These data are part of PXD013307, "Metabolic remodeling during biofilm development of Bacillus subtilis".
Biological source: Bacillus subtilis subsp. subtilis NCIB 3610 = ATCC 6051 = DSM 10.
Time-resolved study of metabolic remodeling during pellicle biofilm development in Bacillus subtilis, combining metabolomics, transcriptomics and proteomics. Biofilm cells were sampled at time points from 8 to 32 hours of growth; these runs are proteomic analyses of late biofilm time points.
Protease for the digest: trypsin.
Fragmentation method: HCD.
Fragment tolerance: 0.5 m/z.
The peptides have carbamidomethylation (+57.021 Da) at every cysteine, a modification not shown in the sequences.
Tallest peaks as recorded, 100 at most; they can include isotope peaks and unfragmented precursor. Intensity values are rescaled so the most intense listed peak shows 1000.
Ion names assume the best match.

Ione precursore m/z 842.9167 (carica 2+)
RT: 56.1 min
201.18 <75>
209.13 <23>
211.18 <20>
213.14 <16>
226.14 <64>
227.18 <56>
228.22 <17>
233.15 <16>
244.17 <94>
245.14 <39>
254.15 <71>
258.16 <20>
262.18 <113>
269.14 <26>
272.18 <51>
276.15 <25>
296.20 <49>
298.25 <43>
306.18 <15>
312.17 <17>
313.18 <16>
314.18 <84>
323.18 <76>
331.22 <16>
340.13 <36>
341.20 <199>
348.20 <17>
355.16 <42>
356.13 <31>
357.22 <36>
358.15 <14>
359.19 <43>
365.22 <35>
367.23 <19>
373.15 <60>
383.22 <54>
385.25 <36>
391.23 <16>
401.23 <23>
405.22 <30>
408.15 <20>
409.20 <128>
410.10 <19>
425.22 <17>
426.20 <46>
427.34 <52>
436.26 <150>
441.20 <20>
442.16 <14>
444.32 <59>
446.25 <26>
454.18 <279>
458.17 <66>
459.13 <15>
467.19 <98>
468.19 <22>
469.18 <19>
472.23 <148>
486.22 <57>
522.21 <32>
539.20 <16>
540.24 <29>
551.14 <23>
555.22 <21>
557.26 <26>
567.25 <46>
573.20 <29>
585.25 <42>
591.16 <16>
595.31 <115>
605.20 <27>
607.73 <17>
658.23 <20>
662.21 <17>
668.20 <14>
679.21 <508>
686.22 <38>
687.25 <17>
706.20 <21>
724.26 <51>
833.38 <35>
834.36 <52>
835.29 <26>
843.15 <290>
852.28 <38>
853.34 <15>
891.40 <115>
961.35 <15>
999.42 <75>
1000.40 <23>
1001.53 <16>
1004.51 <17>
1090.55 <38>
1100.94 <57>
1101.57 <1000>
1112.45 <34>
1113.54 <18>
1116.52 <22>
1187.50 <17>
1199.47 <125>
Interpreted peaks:
262.18,y2
409.20,y3
595.31,y4
724.26,y5
852.28,y6
999.42,y7
1112.45,y8
1199.47,y9
244.17,b2
373.15,b3
486.22,b4
573.20,b5
833.38,b7
1090.55,b9
226.14,b2-H2O
355.16,b3-H2O
555.22,b5-H2O
472.23,b8-H2O++
458.17,a4
410.10,y3 13C
853.34,y6 13C
1000.40,y7 13C
1113.54,y8 13C
ID: KDEISLFQEWFDK [secure, 99%]
Formula: C79H113N17O24
Precursor error: +2.6 ppm
Cleavages seen: 10 of 12
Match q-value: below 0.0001